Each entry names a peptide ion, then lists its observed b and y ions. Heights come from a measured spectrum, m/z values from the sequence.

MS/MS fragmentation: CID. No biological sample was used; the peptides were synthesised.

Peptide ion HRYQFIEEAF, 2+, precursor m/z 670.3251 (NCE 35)
[587.786,100.0] [b9²⁺]
[552.267,53.0] [b8²⁺]
[845.442,23.0] [b6]
[487.746,15.0] [b7²⁺]
[974.484,11.0] [b7]
[585.289,7.0] [b4]
[732.358,6.0] [b5]
[423.224,4.0] [b6²⁺]
[495.209,4.0] [y4]
[294.167,3.0] [b2]
[366.166,3.0] [y3]
[1103.527,3.0] [b8]
[237.123,2.0] [y2]
[1174.564,2.0] [b9]
[608.293,1.0] [y5]
[1046.483,1.0] [y8]

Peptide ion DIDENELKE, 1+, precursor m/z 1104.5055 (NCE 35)
[957.452,100.0] [b8]
[716.273,59.0] [b6]
[829.357,34.0] [b7]
[989.479,29.0] [y8]
[761.368,23.0] [y6]
[876.395,15.0] [y7]
[632.325,12.0] [y5]
[587.231,10.0] [b5]
[389.239,5.0] [y3]
[473.188,5.0] [b4]
[518.282,2.0] [y4]

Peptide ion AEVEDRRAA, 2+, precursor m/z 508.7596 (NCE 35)
[473.294,100.0] [y4]
[408.720,88.0] [y7²⁺]
[237.151,65.0] [y4²⁺]
[429.198,27.0] [b4]
[294.664,23.0] [y5²⁺]
[201.087,22.0] [b2]
[464.236,19.0] [b8²⁺]
[700.326,16.0] [b6]
[544.225,14.0] [b5]
[317.193,8.0] [y3]
[300.155,5.0] [b3]
[161.092,1.0] [y2]

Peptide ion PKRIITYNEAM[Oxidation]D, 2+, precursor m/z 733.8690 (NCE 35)
[667.350,100.0] [b11²⁺]
[593.833,46.0] [b10²⁺]
[608.424,45.0] [b5]
[1186.658,28.0] [b10]
[872.535,25.0] [b7]
[1115.621,22.0] [b9]
[986.578,17.0] [b8]
[859.314,16.0] [y7]
[595.203,12.0] [y5]
[281.080,11.0] [y2]
[558.314,11.0] [b9²⁺]
[758.266,7.0] [y6]
[352.117,6.0] [y3]
[495.340,6.0] [b4]
[685.343,6.0] [y11²⁺]
[709.472,6.0] [b6]
[382.256,5.0] [b3]
[621.295,5.0] [y10²⁺]
[1241.583,4.0] [y10]
[972.398,3.0] [y8]
[481.160,2.0] [y4]
[493.793,2.0] [b8²⁺]
[1085.482,2.0] [y9]
[226.155,1.0] [b2]

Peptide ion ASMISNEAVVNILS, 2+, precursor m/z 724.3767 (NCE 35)
[1002.492,100.0] [b10]
[903.424,59.7] [b9]
[545.329,46.3] [y5]
[715.435,41.8] [y7]
[446.261,40.3] [y4]
[1229.620,38.8] [b12]
[644.398,32.8] [y6]
[1045.552,20.9] [y10]
[804.356,16.4] [b8]
[1116.535,16.4] [b11]
[403.201,10.5] [b4]
[604.276,7.5] [b6]
[733.319,6.0] [b7]
[958.520,6.0] [y9]
[219.134,4.5] [y2]
[490.233,4.5] [b5]
[844.477,4.5] [y8]
[290.117,3.0] [b3]
[332.218,3.0] [y3]
[1158.636,3.0] [y11]

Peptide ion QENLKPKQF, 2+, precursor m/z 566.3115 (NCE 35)
[519.293,100.0] [y4]
[483.772,50.0] [b8²⁺]
[647.388,37.5] [y5]
[485.235,25.0] [b4]
[838.478,25.0] [b7]
[874.515,25.0] [y7]
[294.145,12.5] [y2]

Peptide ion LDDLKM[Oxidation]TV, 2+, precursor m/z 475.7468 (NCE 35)
[457.229,100.0] [b4]
[722.375,76.9] [y6]
[229.118,51.3] [b2]
[417.207,43.6] [b7²⁺]
[344.145,30.8] [b3]
[494.264,30.8] [y4]
[833.407,30.8] [b7]
[837.402,17.9] [y7]
[607.348,15.4] [y5]
[732.360,12.8] [b6]
[219.134,10.3] [y2]
[366.169,7.7] [y3]
[361.691,5.1] [y6²⁺]
[419.205,5.1] [y7²⁺]
[585.324,5.1] [b5]
[304.178,2.6] [y5²⁺]

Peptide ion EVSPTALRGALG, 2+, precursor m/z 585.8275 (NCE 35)
[548.311,100.0] [b11²⁺]
[428.256,50.0] [y9²⁺]
[471.772,50.0] [y10²⁺]
[855.505,42.0] [y9]
[942.537,34.0] [y10]
[473.283,29.0] [y5]
[491.769,19.0] [b10²⁺]
[657.404,16.0] [y7]
[514.251,13.0] [b5]
[982.532,13.0] [b10]
[521.306,11.0] [y11²⁺]
[758.452,10.0] [y8]
[189.123,8.0] [y2]
[229.118,8.0] [b2]
[698.372,8.0] [b7]
[456.251,7.0] [b9²⁺]
[854.473,7.0] [b8]
[316.150,6.0] [b3]
[413.203,5.0] [b4]
[260.160,4.0] [y3]
[317.182,4.0] [y4]
[379.730,3.0] [y8²⁺]
[427.740,3.0] [b8²⁺]
[911.495,3.0] [b9]
[1041.605,3.0] [y11]
[329.206,2.0] [y7²⁺]

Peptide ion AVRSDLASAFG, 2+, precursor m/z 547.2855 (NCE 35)
[509.769,100.0] [b10²⁺]
[871.463,56.0] [b9]
[436.235,20.0] [b9²⁺]
[223.108,16.0] [y2]
[713.394,10.0] [b7]
[800.426,6.0] [b8]
[529.273,5.0] [b5]
[381.177,4.0] [y4]
[642.357,4.0] [b6]
[452.214,3.0] [y5]
[294.145,2.0] [y3]